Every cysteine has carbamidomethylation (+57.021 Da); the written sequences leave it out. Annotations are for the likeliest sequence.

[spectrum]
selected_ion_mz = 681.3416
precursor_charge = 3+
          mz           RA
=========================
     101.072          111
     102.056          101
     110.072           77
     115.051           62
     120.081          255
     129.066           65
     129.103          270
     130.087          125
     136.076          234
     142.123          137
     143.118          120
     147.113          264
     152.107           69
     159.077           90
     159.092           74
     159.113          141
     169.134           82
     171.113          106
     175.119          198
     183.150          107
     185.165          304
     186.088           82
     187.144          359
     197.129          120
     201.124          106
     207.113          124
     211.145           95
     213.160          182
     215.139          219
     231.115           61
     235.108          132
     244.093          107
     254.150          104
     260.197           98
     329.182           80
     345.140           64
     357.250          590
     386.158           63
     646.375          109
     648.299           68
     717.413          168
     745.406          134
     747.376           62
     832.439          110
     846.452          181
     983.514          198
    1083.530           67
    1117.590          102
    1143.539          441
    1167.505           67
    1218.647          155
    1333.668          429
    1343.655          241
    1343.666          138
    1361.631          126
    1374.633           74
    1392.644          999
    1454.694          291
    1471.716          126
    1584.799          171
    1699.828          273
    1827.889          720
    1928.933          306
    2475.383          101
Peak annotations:
mz,ion
175.119,y1 +R
646.375,y6
717.413,y7 +A
846.452,y8 +E
983.514,y9 +H
1143.539,y10 +C
1343.655,y12 +SI
1471.716,y13 +Q
1584.799,y14 +I
1699.828,y15 +D
1827.889,y17 +GA
1928.933,y18 +T
215.139,b2 +LT
1454.694,y13-NH3
197.129,b2-H2O
254.150,b3-H2O
187.144,a2
244.093,int(GAD)
329.182,int(IQS)
345.140,int(TGAD)
101.072,imm. Q
102.056,imm. E
110.072,imm. H
Assignment: LTGADIQSICHEAGMLAVR, 0.99
Modifications: only the fixed ones
Molecular formula: C85H144N26O28S2
Matched intensity: 42%
Measured neutral mass: 2041.003 Da

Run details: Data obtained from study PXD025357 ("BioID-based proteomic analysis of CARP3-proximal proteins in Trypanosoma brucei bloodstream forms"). Species sampled: Trypanosoma brucei. Recorded for this sample: material: cells; time: bloodstream form. The digesting enzyme was trypsin. Spectra were acquired on Q Exactive. Charge deconvolution was applied to those fragments whose charge was readable.